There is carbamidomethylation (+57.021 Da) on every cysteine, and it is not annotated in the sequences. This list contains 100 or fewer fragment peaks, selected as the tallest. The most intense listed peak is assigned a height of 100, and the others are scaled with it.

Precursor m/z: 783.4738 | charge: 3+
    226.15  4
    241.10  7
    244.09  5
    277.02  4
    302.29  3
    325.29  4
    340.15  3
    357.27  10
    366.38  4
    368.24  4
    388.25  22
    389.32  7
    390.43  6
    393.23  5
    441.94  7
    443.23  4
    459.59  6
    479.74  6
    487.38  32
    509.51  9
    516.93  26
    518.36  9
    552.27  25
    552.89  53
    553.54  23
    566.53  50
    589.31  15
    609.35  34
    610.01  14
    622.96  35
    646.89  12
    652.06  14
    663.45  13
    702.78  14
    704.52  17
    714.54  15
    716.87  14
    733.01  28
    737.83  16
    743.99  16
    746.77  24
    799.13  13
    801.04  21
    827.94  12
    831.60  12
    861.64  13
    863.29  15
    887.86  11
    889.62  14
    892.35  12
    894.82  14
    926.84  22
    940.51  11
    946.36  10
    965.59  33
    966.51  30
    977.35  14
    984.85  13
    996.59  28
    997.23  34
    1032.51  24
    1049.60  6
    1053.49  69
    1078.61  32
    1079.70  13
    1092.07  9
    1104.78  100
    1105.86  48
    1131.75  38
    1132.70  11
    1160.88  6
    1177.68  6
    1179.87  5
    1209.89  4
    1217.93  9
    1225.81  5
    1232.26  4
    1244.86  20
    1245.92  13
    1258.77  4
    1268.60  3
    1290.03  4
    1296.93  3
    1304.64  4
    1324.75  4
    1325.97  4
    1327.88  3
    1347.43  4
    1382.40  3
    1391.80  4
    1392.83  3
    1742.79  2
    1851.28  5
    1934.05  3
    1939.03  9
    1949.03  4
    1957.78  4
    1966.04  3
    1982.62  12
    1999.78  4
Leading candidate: (+26)-LLHGVTIASGGVLPNINPVLLPK (35%)
Precursor neutral mass: 2347.400 Da
Fragment annotation: y2 at 244.09 | y3 at 357.27 | y10 at 1104.78 | y10^2 at 552.89 | y11 at 1217.93 | y11^2 at 609.35 | b8 at 831.60 | b11 at 1032.51 | b11^2 at 516.93 | b12 at 1131.75 | b12^2 at 566.53 | b13 at 1244.86 | b13^2 at 622.96 | b19^2 at 940.51 | b20^2 at 996.59 | b21^2 at 1053.49 | y2-H2O at 226.15 | a5 at 518.36 | y10 M+1 at 1105.86 | b12 M+1 at 1132.70 | b13 M+1 at 1245.92

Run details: Species sampled: Arabidopsis thaliana. Enzyme used for proteolysis: trypsin. Data were collected on LTQ Orbitrap Velos. MS2 resolution: low (0.5 m/z tolerance).